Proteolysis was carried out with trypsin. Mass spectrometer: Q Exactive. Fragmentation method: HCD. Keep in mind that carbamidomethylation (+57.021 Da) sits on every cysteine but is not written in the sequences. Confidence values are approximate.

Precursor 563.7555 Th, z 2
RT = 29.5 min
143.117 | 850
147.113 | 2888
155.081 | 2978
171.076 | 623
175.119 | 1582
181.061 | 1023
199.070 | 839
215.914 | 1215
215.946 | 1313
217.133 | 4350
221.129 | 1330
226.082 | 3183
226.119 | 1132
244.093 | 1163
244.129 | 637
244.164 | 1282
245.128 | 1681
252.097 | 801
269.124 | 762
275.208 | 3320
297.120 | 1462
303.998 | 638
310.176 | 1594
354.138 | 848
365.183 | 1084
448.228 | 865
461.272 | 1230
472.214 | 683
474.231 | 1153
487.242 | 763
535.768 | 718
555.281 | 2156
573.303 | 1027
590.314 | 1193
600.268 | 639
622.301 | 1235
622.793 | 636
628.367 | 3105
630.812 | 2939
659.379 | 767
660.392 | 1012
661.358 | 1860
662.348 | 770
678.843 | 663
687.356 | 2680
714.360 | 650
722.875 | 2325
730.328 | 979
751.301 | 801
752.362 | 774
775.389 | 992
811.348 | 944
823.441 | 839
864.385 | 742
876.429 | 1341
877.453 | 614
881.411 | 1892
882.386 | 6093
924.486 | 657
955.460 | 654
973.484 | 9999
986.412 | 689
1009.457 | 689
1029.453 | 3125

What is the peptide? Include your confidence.
PFANEEEYK [0.99]

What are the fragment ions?
| m/z | ion |
|---|---|
| 147.113 | y1 |
| 217.133 | a2 |
| 245.128 | b2 |
| 310.176 | y2 |
| 811.348 | y6 |
| 882.386 | y7 |
| 1029.453 | y8 |

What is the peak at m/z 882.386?
m/z 882.386, ion y7, the last 7 residues (ANEEEYK), charge 1+.

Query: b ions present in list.
b2.

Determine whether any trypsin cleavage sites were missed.
Count: 0.

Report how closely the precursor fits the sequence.
m/z (calc) = 563.7562; error = -1.2 ppm.